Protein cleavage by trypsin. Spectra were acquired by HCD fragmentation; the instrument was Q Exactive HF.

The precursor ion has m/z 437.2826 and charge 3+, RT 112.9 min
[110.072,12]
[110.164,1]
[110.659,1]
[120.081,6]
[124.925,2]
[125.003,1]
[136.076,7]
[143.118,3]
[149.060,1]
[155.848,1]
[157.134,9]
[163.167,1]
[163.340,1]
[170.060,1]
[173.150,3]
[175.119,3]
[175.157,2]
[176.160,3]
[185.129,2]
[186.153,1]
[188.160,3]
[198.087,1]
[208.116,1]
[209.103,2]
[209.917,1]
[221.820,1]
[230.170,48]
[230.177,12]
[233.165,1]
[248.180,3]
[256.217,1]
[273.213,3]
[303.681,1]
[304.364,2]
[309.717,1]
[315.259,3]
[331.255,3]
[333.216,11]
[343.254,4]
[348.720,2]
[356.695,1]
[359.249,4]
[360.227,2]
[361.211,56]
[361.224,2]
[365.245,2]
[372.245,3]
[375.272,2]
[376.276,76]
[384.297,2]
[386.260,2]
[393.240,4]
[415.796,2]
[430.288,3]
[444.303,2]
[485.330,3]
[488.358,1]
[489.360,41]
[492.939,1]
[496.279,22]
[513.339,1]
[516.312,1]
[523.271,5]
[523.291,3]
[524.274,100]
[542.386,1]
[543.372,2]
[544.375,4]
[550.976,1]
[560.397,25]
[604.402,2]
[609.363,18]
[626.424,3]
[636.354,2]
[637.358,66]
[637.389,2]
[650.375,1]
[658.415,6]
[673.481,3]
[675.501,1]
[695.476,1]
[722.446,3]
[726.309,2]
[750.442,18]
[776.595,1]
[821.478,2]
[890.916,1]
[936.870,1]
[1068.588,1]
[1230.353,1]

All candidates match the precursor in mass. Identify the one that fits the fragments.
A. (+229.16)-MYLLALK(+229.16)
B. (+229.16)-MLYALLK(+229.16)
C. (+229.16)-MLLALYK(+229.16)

Answer: A ((+229.16)-MYLLALK(+229.16)). Matched ions (b and y): 9 for A, 6 for B and 3 for C.

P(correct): 0.99
Fragment annotation: 524.274 b2, 376.276 y1, 637.358 b3, 361.211 b1, 230.170 intact tag, 489.360 y2, 560.397 y3, 496.279 a2, 609.363 a3, 750.442 b4, 333.216 a1, 157.134 internal LA-CO, 136.076 immonium Y, 359.249 y1-NH3, 673.481 y4, 722.446 a4, 821.478 b5, 543.372 y3-NH3, 185.129 internal LA, 542.386 y3-H2O